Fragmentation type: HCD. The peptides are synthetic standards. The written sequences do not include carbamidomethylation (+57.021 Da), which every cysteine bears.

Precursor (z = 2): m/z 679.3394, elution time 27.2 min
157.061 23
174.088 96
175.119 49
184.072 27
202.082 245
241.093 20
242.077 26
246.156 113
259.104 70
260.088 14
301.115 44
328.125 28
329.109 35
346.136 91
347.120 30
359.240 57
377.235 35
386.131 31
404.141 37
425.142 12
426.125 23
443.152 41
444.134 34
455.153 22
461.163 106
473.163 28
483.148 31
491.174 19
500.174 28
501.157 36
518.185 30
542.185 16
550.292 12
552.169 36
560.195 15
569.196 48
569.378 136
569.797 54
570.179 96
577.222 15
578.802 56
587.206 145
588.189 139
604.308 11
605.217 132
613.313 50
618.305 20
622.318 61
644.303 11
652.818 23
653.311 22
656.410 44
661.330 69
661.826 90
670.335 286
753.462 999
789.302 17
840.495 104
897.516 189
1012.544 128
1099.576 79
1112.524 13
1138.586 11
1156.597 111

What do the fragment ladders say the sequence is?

The precursor appears at m/z 679.3394 with charge 2+; its neutral mass is 1356.664 Da.

y series | from C-terminus | start H2O + H+ (19.018):
y1 175.119: +156.101 = R
y2 246.156: +71.037 = A
y3 359.240: +113.084 = L/I
y5 569.378: +210.138 = a gap consistent with L/I + P
y6 656.410: +87.032 = S
y7 753.462: +97.052 = P
y8 840.495: +87.033 = S
y9 897.516: +57.021 = G
y10 1012.544: +115.028 = D
y11 1099.576: +87.032 = S
y12 1156.597: +57.021 = G
From the last y ion up to MH+: 201.07 = a gap consistent with N + S

b ladder from the N-terminus, baseline proton = 1.007:
b2 202.082: +201.075 = a gap consistent with N + S
b3 259.104: +57.022 = G
b4 346.136: +87.032 = S
b5 461.163: +115.027 = D
b6 518.185: +57.022 = G
b7 605.217: +87.032 = S
b9 789.302: +184.085 = a gap consistent with P + S
b ion 1112.524: +323.222 = a gap that this step does not resolve
Interval from the last b ion to the full peptide (MH+ less H2O): 227.14 = a gap consistent with A + R, or L/I + N, or Q + V

Partial sequence: {201.075}GSDGSPS{210.138}LAR. L stands for leucine or isoleucine, which have the same mass.

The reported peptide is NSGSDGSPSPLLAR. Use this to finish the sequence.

Gap 201.075 -> NS (201.075)
Gap 210.138 -> PL (210.137)
Peptide mass: 1356.663 Da (calculated).

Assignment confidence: very strong, 99%
Labelled peaks:
  175.119 y1+
  246.156 y2+
  359.240 y3+
  569.378 y5+
  656.410 y6+
  753.462 y7+
  377.235 y7++
  840.495 y8+
  897.516 y9+
  1012.544 y10+
  1099.576 y11+
  550.292 y11++
  1156.597 y12+
  578.802 y12++
  622.318 y13++
  202.082 b2+
  259.104 b3+
  346.136 b4+
  461.163 b5+
  518.185 b6+
  605.217 b7+
  789.302 b9+
  1112.524 b12+
  1138.586 y12-H2O+
  569.797 y12-H2O++
  613.313 y13-H2O++
  184.072 b2-H2O+
  241.093 b3-H2O+
  242.077 b3-NH3+
  328.125 b4-H2O+
  329.109 b4-NH3+
  443.152 b5-H2O+
  444.134 b5-NH3+
  500.174 b6-H2O+
  501.157 b6-NH3+
  587.206 b7-H2O+
  588.189 b7-NH3+
  174.088 a2+
  577.222 a7+
  670.335 precursor-H2O++
  260.088 int GSD
  347.120 int SGSD